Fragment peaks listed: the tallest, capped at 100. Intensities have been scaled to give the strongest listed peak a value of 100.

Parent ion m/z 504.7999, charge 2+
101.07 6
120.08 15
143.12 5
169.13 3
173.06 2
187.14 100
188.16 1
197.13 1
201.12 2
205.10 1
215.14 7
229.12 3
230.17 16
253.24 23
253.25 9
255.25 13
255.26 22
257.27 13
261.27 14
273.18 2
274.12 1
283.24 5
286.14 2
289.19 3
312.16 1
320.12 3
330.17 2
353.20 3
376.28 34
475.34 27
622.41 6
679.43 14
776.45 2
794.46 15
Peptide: TLDGFVK[+229.1629] 99%
Monoisotopic mass: 1007.5854 Da
Mass error: -0.2 ppm
Share of listed intensity explained: 67%
Backbone bonds with an ion: 5 of 6
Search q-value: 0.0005
Observed mass: 1007.585 Da
Order not fixed by the main ion series: T1-L2
Matched peaks:
120.08,Imm-F
173.06,int DG
187.14,a2
197.13,b2-H2O
201.12,int LD-CO
205.10,int GF
215.14,b2
229.12,int LD
230.17,tag ion
286.14,int LDG
312.16,b3-H2O
320.12,int DGF
330.17,b3
376.28,y1
475.34,y2
622.41,y3
679.43,y4
776.45,y5-H2O
794.46,y5

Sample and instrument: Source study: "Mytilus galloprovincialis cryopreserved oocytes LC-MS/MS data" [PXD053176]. In terms of species, the sample is from Mytilus galloprovincialis. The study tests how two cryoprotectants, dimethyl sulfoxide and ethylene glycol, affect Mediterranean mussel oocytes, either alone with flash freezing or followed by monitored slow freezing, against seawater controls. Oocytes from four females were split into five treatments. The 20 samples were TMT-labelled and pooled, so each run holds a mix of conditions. Recorded for this sample: material: oocytes; multiplexed conditions: seawater control, DMSO 1.5 M, ethylene glycol 1.5 M, each cryoprotectant with flash freezing or monitored slow freezing; fraction: 3. Cleaved with trypsin. Source instrument: LTQ Orbitrap Elite.